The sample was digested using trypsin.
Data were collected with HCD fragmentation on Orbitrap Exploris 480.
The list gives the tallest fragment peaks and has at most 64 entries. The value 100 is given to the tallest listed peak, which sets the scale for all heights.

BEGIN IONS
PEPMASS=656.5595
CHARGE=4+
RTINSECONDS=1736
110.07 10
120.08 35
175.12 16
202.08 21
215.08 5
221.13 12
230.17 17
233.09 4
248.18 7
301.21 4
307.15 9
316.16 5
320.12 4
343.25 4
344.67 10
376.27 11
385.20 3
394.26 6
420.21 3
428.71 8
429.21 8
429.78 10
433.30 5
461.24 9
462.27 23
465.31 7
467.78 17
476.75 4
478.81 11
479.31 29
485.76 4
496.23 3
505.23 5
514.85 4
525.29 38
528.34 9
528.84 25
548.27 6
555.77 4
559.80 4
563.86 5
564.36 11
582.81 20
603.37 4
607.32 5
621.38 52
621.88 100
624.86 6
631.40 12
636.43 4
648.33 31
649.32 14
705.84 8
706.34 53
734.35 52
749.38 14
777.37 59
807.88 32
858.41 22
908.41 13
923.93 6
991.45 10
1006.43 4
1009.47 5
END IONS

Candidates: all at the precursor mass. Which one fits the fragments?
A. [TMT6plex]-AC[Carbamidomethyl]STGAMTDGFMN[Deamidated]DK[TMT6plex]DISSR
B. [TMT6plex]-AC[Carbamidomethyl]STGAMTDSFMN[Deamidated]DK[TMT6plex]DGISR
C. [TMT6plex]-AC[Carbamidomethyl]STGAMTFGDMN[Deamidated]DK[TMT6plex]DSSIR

C fits best.

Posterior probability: 99%
Peak identities: 120.08 imm F; 175.12 y1; 215.08 internal MT-H2O; 230.17 cleaved tag; 233.09 internal MT; 301.21 b1; 320.12 internal FGD; 461.24 b2; 462.27 y4; 467.78 y6++; 525.29 y7++; 548.27 b3; 582.81 y8++; 648.33 y9++; 649.32 b4; 705.84 y10++; 706.34 b5; 734.35 y11++; 749.38 a6; 777.37 b6; 807.88 y12++; 858.41 y13++; 908.41 b7; 923.93 y14++; 991.45 b8-H2O; 1009.47 b8